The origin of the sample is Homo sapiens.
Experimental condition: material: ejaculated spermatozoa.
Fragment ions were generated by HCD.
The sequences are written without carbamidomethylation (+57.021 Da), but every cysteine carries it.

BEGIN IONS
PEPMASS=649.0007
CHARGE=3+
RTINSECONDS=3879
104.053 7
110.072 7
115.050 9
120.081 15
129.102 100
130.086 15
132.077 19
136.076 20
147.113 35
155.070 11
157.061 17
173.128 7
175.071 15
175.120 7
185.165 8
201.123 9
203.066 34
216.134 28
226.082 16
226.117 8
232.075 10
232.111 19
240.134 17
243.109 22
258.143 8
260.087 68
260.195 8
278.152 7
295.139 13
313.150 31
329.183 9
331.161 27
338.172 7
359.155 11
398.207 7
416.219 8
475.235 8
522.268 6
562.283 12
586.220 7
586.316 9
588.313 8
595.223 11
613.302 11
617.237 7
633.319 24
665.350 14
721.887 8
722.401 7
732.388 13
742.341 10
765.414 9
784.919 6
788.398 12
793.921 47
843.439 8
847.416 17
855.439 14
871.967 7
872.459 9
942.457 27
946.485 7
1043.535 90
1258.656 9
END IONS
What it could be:
1) SN[Deamidated]GVGSLASKPVDVASDNVK	firm
Molecular formula: C81H137N23O32
Calculated mass: 1943.9800 Da
Share of listed intensity explained: 61%
Backbone bonds with an ion: 15 of 19
Protein: Trimeric intracellular cation channel type B (TMEM38B, Q9NVV0)
Position in protein: 264-283
Peaks accounted for:
- y1-H2O, 129.102
- y1-NH3, 130.086
- y1, 147.113
- internal SL-CO, 173.128
- a2, 175.071
- internal SL, 201.123
- b2, 203.066
- internal SK, 216.134
- internal GSL-H2O, 240.134
- internal GSL, 258.143
- b3, 260.087
- internal GSLA, 329.183
- a4, 331.161
- b4, 359.155
- y10(2+), 522.268
- y5, 562.283
- y11(2+), 586.316
- y6, 633.319
- y13(2+), 665.350
- y14(2+), 721.887
- y7, 732.388
- y15(2+), 765.414
- y16-H2O(2+), 784.919
- y16(2+), 793.921
- y8, 847.416
- y18(2+), 871.967
- y9, 946.485
- y10, 1043.535
- y12, 1258.656